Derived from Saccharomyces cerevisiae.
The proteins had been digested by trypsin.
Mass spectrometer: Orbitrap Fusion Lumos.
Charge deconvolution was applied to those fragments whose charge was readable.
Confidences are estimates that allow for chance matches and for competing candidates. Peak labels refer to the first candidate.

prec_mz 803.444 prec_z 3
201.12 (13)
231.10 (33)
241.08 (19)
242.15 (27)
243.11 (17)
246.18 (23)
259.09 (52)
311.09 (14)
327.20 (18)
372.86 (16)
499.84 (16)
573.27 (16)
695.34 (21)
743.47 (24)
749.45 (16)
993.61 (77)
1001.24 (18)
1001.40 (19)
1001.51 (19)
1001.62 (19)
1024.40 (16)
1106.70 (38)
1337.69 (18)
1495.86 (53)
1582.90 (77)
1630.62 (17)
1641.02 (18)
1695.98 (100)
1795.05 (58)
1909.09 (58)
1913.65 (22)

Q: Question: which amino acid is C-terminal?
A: K = lysine.

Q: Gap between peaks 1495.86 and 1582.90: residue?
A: Here the gap is 87.04, a match for serine (S) with its residue mass of 87.03.

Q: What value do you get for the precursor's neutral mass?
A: Neutral mass: 2407.310 Da; formula: (m/z − 1.00728) × 3.

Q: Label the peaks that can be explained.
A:
- y2, 246.18
- y7, 743.47
- y9, 993.61
- y10, 1106.70
- y13, 1495.86
- y14, 1582.90
- y15, 1695.98
- y16, 1795.05
- y17, 1909.09
- b2, 259.09
- b2-H2O, 241.08
- b6-H2O, 695.34
- a2, 231.10
- internal-IS, 201.12
- internal-LQ, 242.15
- internal-QN, 243.11
- internal-NVI, 327.20

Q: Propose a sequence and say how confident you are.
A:
* EELQNVISNQFIHLLEAAIVK | very high, 99%

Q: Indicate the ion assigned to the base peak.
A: The m/z 1695.98 peak is y15, meaning the last 15 residues (ISNQFIHLLEAAIVK), charge 1+.

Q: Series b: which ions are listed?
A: b2.